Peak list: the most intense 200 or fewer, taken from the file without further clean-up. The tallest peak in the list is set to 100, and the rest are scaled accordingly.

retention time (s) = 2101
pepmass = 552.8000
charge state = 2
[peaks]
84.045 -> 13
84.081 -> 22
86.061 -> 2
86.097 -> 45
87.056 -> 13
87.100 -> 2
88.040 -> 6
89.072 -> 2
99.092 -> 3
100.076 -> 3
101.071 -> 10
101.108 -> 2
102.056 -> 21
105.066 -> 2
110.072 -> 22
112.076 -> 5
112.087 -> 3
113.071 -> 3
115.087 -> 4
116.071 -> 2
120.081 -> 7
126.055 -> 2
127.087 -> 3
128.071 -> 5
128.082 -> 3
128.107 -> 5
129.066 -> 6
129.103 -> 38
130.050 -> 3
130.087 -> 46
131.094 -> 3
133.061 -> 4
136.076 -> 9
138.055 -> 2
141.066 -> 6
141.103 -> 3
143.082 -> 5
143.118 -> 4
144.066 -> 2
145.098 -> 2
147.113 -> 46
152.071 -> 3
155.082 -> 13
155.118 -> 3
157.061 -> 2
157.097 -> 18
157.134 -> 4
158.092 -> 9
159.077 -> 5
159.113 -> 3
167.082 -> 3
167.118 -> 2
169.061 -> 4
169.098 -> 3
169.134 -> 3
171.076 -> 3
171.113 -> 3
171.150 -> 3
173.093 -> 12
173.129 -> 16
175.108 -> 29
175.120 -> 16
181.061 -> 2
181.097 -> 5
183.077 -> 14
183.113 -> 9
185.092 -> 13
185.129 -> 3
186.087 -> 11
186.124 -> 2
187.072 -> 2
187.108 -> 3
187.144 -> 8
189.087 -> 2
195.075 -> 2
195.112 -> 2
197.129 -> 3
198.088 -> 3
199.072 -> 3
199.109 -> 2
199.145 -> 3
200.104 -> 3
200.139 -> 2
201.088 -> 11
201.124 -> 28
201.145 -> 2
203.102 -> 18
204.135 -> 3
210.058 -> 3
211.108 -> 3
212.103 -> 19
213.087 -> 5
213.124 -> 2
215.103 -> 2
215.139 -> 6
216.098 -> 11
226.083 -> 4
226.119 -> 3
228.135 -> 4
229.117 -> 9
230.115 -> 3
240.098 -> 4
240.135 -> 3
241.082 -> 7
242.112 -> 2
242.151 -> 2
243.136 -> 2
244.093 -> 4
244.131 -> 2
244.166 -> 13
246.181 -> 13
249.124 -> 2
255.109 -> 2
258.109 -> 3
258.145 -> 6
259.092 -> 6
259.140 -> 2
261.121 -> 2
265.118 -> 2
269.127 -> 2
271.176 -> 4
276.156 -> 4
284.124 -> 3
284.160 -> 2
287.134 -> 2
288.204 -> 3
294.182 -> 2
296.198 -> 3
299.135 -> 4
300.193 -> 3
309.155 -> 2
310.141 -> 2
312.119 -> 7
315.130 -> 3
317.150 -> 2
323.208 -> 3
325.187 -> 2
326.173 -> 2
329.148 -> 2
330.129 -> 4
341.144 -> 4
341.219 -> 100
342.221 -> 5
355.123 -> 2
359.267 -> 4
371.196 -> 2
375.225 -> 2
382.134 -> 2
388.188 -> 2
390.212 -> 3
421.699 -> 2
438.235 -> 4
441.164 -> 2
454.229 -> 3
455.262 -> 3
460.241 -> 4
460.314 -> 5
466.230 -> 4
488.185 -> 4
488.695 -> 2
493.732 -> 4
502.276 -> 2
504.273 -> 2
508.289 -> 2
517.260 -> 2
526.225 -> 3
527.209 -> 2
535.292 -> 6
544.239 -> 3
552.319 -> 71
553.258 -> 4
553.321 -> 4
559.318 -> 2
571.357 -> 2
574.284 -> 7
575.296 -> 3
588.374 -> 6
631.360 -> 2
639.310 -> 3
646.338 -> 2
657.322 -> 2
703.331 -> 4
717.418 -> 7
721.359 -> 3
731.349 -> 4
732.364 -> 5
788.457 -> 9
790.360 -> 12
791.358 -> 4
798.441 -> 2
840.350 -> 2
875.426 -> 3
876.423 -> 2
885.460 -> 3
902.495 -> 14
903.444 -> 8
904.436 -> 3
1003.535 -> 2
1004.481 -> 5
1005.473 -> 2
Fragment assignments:
mz,ion
147.113,y1
246.181,y2
359.267,y3
460.314,y4
588.374,y5
717.418,y6
788.457,y7
902.495,y8
1003.535,y9
502.276,y9++
203.102,b2
317.150,b3
388.188,b4
129.103,y1-H2O
130.087,y1-NH3
885.460,y8-NH3
185.092,b2-H2O
299.135,b3-H2O
175.108,a2
269.127,internal TNA-H2O
287.134,internal TNA
315.130,internal NAE
329.148,internal AEQ
84.045,imm(E-H2O)
84.081,imm(K-NH3)
86.097,imm(L/I)
87.056,imm(N)
101.071,imm(Q)
101.108,imm(K)
102.056,imm(E)
87.100,imm(L/I) iso1
Peptide: TTNAEQTLVK, firm
Formula: C46H81N13O18; Calculated monoisotopic mass: 1103.5823 Da; Matched intensity: 31%; Backbone bonds with an ion: 9 of 9; Protein's organism: Caenorhabditis elegans; Measured neutral mass: 1103.585 Da

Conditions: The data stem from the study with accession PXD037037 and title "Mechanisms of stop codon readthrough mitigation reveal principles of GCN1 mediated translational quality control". The study's record names Caenorhabditis elegans and Homo sapiens. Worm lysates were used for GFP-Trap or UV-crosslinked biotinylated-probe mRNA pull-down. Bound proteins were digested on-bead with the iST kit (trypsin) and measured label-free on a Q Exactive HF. The protease here was trypsin. Setup: Q Exactive HF, HCD.